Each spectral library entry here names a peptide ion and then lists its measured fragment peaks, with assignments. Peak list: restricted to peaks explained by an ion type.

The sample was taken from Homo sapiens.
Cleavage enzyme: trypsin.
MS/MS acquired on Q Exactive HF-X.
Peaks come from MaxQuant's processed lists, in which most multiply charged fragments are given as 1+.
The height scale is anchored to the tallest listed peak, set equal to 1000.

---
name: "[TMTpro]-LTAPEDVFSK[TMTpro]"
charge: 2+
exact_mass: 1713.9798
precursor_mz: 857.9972
peakList:
  120.081: 154  # Imm-F
  227.103: 78  # PE internal
  305.214: 678  # whole tag
  342.130: 111  # PED internal
  390.304: 386  # a1
  418.299: 1000  # b1
  441.198: 48  # PEDV internal
  451.321: 663  # y1
  491.351: 48  # a2
  501.336: 74  # b2-H2O
  519.347: 590  # b2
  538.353: 303  # y2
  562.389: 135  # a3
  572.375: 135  # b3-H2O
  590.384: 597  # b3
  685.422: 363  # y3
  784.491: 338  # y4
  816.481: 75  # b5
  899.517: 92  # y5
  931.508: 399  # b6
  1030.576: 175  # b7
  1125.614: 657  # y7
  1177.638: 91  # b8
  1196.653: 174  # y8
  1264.680: 47  # b9
  1297.697: 202  # y9
  1714.993: 579  # precursor
Certainty: high, 99%